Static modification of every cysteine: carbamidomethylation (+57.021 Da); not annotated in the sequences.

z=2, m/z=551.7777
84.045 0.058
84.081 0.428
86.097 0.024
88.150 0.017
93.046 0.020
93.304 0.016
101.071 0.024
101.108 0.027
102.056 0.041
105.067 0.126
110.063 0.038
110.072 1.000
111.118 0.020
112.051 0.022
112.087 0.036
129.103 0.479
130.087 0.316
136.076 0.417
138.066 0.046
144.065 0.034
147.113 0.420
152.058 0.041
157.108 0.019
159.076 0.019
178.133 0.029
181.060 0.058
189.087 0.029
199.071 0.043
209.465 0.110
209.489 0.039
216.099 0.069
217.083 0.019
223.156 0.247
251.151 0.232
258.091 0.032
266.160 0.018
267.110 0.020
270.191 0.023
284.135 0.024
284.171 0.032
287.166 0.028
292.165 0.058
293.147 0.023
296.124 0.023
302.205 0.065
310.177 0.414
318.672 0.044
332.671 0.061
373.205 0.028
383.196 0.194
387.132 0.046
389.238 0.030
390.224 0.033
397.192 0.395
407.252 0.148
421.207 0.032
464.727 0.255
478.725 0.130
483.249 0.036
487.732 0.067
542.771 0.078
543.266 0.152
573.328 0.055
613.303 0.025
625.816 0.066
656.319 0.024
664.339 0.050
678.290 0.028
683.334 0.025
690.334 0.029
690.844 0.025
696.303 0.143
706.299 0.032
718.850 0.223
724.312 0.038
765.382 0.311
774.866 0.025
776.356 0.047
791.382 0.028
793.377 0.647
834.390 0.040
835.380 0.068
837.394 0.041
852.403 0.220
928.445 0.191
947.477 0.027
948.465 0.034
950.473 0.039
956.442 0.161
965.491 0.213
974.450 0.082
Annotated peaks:
y1 +K: 147.113
y2 +Y: 310.177
y5 +PCE: 696.303
y6 +R: 852.403
y7 +L: 965.491
y7 2+: 483.249
b2 +HL: 251.151
b3 +R: 407.252
b5 +PC: 664.339
b5 2+: 332.671
b6 +E: 793.377
b6 2+: 397.192
b7 +Y: 956.442
b7 2+: 478.725
y1-H2O: 129.103
y1-NH3: 130.087
y2-H2O: 292.165
y2-NH3: 293.147
y3-H2O: 421.207
y5-H2O: 678.290
y6-H2O: 834.390
y6-NH3: 835.380
y7-H2O: 947.477
y7-NH3: 948.465
b3-H2O: 389.238
b3-NH3: 390.224
b6-NH3: 776.356
a2: 223.156
a6: 765.382
a7: 928.445
parent-H2O 2+: 542.771
parent-NH3 2+: 543.266
PC internal: 258.091
LR internal: 270.191
PCE internal: 387.132
imm. E-H2O: 84.045
imm. K-NH3: 84.081
imm. L/I: 86.097
imm. K: 101.108
imm. E: 102.056
imm. H: 110.072
imm. R-NH3: 112.087
imm. Y: 136.076
What it could be:
  HLRPCEYK 99%
Error: +1.7 ppm
Explained intensity: 76%
Bond coverage: 6 of 7
Source protein: Thiol proteinase inhibitor (KNG1, A0A384D8Y8)
Observed mass: 1101.541 Da

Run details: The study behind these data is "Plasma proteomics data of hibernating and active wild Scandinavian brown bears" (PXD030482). The sample under study is from Ursus arctos arctos. Sample conditions: material: blood plasma (EDTA); extract: 50K MWCO filter permeate. Enzyme used for proteolysis: trypsin. For these measurements the instrument was Q Exactive HF and fragmentation was done by HCD.